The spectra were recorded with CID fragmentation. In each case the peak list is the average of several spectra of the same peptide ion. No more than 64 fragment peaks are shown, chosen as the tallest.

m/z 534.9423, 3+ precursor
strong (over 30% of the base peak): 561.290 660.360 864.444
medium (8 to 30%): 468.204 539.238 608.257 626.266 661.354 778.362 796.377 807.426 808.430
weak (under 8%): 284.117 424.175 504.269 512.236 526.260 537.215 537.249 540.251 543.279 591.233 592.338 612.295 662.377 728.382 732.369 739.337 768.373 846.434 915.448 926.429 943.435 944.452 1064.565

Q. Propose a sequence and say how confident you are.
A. PSPDAASLGFVGEVTR
Confidence: 99%
Not ruled out: none close

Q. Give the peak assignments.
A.
504.269: y_4
561.290: y_5 +G
660.360: y_6 +V
807.426: y_7 +F
864.444: y_8 +G
1064.565: y_10 +SL
468.204: b_5
539.238: b_6 +A
626.266: b_7 +S
739.337: b_8 +L
796.377: b_9 +G
943.435: b_10 +F
543.279: y_5-18
846.434: y_8-18
608.257: b_7-18
778.362: b_9-18
768.373: a_9
915.448: a_10
284.117: PDA internal
661.354: y_6 M+1
944.452: b_10 M+1

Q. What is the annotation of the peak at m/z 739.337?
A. m/z: 739.337 | Ion: b_8 | Description: the first 8 residues (PSPDAASL), charge 1+

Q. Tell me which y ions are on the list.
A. y4, y5, y6, y7, y8 and y10.